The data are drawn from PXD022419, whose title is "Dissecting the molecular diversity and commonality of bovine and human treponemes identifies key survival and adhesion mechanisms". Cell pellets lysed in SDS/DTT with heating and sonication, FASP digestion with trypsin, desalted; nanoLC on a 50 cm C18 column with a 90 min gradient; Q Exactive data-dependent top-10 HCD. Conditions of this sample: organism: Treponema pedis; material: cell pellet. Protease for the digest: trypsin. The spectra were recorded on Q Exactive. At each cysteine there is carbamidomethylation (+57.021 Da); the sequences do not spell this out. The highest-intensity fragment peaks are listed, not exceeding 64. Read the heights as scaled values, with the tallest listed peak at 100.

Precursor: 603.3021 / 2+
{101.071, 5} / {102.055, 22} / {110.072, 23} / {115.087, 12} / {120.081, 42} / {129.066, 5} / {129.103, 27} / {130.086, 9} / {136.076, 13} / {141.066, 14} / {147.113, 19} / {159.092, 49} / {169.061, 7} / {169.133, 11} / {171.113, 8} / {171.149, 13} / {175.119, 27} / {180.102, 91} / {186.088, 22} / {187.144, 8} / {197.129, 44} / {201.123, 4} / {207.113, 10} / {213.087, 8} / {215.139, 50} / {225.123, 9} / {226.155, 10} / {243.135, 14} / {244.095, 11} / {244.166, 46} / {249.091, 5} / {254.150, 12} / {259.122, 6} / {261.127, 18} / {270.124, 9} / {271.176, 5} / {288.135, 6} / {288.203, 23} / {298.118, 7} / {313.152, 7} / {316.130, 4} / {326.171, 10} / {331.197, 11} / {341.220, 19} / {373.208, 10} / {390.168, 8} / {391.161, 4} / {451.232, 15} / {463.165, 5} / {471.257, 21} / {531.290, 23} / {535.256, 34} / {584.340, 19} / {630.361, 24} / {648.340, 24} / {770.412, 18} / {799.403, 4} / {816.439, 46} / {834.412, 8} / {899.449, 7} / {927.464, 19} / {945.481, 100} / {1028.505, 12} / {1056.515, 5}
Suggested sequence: IM[+15.9949]EWVNEIR - 0.99
Mods: oxidation on M2
Chemical formula: C53H84N14O16S
Error: -1.2 ppm
Measured neutral mass: 1204.590 Da
Identified fragments:
175.119 y1 +R
288.203 y2 +I
531.290 y4 +NE
630.361 y5 +V
816.439 y6 +W
945.481 y7 +E
261.127 b2 +IM[+15.9949]
390.168 b3 +E
271.176 y2-NH3
927.464 y7-H2O
197.129 b2-CH4SO
326.171 b3-CH4SO
463.165 int M[+15.9949]EW
102.055 immonium E
159.092 immonium W